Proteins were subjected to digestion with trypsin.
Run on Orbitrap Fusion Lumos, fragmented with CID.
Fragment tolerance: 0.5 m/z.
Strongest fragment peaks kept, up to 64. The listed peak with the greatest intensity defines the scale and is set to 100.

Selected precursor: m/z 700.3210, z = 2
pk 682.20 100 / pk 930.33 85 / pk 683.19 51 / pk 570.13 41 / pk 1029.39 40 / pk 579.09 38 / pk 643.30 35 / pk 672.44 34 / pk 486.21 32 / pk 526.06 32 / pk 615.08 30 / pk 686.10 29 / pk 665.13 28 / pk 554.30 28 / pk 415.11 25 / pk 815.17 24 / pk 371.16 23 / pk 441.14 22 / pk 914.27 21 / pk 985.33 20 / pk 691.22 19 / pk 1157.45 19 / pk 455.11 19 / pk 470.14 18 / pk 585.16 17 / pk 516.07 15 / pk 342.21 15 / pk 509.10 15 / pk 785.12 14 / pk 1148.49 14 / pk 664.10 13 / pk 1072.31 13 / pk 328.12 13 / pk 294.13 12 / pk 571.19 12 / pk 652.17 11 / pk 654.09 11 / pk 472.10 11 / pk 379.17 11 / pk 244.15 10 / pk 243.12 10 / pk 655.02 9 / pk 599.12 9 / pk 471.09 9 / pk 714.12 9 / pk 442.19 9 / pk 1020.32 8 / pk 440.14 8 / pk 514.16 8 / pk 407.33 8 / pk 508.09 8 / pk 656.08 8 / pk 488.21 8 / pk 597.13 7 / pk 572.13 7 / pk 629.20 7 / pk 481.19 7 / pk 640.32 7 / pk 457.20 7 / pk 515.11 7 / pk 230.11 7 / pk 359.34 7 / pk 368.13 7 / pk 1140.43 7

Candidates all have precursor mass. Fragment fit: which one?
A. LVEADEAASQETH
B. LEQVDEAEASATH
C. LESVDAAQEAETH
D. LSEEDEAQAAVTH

Which one? B, LEQVDEAEASATH. Matched ions (b and y): 4 for A, 21 for B, 10 for C and 2 for D.

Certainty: very strong, 99%
Explained peaks: 328.12: y3, 415.11: y4, 486.21: y5, 615.08: y6, 686.10: y7, 815.17: y8, 930.33: y9, 1029.39: y10, 1157.45: y11, 579.09: y11++, 243.12: b2, 371.16: b3, 470.14: b4, 585.16: b5, 714.12: b6, 785.12: b7, 914.27: b8, 985.33: b9, 1072.31: b10, 597.13: y6-H2O, 1140.43: y11-NH3, 691.22: parent-H2O++